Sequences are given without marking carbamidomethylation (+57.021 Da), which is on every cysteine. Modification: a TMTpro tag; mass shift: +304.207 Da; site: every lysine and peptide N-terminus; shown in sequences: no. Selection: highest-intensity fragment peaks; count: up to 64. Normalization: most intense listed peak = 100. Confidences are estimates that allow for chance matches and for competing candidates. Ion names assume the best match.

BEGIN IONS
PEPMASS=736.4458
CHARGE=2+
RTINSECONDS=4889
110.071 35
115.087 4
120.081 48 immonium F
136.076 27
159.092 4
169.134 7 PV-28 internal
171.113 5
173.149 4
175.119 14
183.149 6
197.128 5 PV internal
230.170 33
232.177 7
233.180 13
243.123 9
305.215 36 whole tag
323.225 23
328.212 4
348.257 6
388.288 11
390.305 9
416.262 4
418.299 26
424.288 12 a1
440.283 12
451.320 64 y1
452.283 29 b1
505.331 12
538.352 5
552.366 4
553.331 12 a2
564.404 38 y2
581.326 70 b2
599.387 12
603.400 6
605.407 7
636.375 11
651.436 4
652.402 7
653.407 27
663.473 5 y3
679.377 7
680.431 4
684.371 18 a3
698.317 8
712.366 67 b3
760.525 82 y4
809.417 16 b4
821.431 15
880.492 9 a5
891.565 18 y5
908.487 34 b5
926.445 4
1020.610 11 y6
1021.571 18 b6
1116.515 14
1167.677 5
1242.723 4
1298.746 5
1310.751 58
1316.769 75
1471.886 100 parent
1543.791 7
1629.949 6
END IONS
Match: FEMPVLK [almost certain]
Modifications: only the fixed ones
Monoisotopic mass: 1470.8766 Da
Precursor error: +0.3 ppm
Intensity explained: 56%
Species: Rattus norvegicus
Order not shown by the fragments: none

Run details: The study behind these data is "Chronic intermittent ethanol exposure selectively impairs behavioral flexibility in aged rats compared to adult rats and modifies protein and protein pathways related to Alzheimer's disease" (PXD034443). This one is from Rattus norvegicus. Sample conditions: material: hippocampus; time: young adult (8 weeks old at start); tmt mix: ethanol gavage and water gavage rats; fraction: 14. Digestion enzyme: trypsin. Instrument = Q Exactive HF.